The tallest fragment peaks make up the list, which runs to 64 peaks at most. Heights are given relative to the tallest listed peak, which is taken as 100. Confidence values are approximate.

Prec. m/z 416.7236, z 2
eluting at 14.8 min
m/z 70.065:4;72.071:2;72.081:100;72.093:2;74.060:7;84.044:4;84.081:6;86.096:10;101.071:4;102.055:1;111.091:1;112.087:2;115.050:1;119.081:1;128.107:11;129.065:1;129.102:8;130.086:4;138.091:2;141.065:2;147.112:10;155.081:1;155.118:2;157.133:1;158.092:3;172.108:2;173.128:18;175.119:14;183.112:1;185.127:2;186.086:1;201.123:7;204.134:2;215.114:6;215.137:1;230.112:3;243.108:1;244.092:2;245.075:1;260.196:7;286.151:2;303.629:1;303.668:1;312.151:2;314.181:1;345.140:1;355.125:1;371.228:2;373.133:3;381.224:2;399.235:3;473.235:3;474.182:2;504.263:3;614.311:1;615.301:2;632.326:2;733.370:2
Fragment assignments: y1 +K at 147.11, y2 +L at 260.20, y4 +DE at 504.26, y5 +Q at 632.33, y6 +T at 733.37, b2 +VT at 201.12, y1-H2O at 129.10, y1-NH3 at 130.09, y3-H2O at 371.23, y5-H2O at 614.31, y5-NH3 at 615.30, b2-H2O at 183.11, b3-NH3 at 312.15, a2 at 173.13, TQ internal at 230.11, QD internal at 244.09, DE internal at 245.08, TQD internal at 345.14, QDE-H2O internal at 355.13, QDE internal at 373.13, TQDE internal at 474.18, immonium V at 72.08, immonium T at 74.06, immonium E-H2O at 84.04, immonium K-NH3 at 84.08, immonium L/I at 86.10, immonium Q at 101.07, immonium E at 102.06
Matches:
- VTQDELK, 99%
PTMs: none; Molecular formula: C35H61N9O14; Calculated monoisotopic mass: 831.4338 Da; Error: -1.4 ppm; Matched intensity: 72%; Backbone bonds with an ion: 5 of 6; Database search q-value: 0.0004; Protein: Nucleolin (NCL, P19338); Residues: 404-410; Protein's organism: Homo sapiens; Neutral mass: 831.433 Da

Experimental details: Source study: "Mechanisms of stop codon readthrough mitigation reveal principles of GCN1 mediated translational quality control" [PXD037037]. Organisms in this study: Caenorhabditis elegans and Homo sapiens. Proteins were cut into peptides with trypsin. The peptide ions were fragmented by HCD; the mass spectrometer was Q Exactive HF.